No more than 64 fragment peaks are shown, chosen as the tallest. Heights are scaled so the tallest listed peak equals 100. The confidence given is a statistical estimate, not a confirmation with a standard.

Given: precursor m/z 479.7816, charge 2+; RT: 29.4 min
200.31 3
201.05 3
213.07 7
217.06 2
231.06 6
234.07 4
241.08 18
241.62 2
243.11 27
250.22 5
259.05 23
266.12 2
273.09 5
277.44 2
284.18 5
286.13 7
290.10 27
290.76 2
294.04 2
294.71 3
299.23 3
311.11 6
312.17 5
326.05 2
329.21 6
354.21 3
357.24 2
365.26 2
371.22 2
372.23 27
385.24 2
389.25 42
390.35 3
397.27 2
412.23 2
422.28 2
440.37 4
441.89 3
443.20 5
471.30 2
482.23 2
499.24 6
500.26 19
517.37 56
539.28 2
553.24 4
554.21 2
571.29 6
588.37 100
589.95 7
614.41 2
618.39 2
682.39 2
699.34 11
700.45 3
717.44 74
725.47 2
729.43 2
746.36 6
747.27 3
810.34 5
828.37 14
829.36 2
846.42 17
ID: LQEQLLSK
Chance of being right: 0.45
Not ruled out: LVSAAGLSQI, probability 0.15; something unlisted, probability 0.40
Another sequence also explains some of the peaks.
Fragment assignments (first sequence):
588.37: y5
717.44: y6
828.37: y7-NH3
699.34: y6-H2O
329.21: y3-H2O
499.24: b4
571.29: y5-NH3
443.20: y4-NH3
234.07: y2
354.21: b3-NH3
371.22: b3
217.06: y2-NH3
829.36: y7-NH3 M+1
725.47: b6

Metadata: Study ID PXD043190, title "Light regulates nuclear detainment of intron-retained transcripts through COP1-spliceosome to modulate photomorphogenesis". Source species: Arabidopsis thaliana. Conditions of this sample: genotype: DCS5 overexpression (YFP tag); treatment: immunoprecipitation bait DCS5 (YFP tag). Proteins were digested with trypsin. Spectra were acquired by HCD fragmentation; the instrument was Orbitrap Fusion. Expect fragment mass errors of up to 0.5 m/z.